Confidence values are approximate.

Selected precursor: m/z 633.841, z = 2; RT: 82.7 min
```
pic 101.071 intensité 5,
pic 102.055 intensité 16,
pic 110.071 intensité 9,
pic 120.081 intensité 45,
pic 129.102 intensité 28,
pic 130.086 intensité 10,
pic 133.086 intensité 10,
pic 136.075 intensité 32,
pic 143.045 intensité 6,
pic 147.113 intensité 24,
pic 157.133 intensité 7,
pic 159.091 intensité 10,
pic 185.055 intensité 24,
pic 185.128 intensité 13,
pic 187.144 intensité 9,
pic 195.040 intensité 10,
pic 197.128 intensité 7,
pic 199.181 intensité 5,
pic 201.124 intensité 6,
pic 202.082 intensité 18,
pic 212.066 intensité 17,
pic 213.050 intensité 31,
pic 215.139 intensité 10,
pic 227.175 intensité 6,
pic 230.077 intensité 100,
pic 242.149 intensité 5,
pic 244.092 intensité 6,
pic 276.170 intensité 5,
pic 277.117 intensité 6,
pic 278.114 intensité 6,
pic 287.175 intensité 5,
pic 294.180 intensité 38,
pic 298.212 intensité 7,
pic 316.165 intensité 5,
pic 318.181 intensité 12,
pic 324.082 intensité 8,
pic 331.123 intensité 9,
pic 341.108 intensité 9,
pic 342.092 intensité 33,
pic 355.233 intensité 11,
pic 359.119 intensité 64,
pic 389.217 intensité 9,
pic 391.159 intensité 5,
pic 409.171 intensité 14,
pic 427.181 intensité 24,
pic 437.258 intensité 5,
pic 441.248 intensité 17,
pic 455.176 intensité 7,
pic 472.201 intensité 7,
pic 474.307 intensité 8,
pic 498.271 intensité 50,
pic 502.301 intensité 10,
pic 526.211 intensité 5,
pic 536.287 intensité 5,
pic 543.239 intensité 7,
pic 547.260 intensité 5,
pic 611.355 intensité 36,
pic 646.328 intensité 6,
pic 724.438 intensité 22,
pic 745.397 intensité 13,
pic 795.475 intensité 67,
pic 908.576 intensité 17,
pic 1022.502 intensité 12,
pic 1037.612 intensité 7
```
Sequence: DNEIAIIGFFK (0.99)
Explained intensity: 70%
Bonds covered: 9 of 10
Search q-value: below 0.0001
From protein: Protein disulfide-isomerase (Pdi, P54399)
Fragment ions: 147.11: y1 | 294.18: y2 | 441.25: y3 | 498.27: y4 | 611.36: y5 | 724.44: y6 | 795.48: y7 | 230.08: b2 | 359.12: b3 | 472.20: b4 | 543.24: b5 | 129.10: y1-H2O | 130.09: y1-NH3 | 276.17: y2-H2O | 212.07: b2-H2O | 213.05: b2-NH3 | 341.11: b3-H2O | 342.09: b3-NH3 | 455.18: b4-NH3 | 526.21: b5-NH3 | 202.08: a2 | 331.12: a3 | 157.13: int IA-CO | 185.13: int IA | 199.18: int II-CO | 227.18: int II | 244.09: int NE | 298.21: int IAI | 318.18: int IGF | 355.23: int AIIG | 102.06: immonium E | 120.08: immonium F

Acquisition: This one is from Drosophila melanogaster. Proteins were subjected to digestion with trypsin. Instrument: Q Exactive; fragmentation: HCD.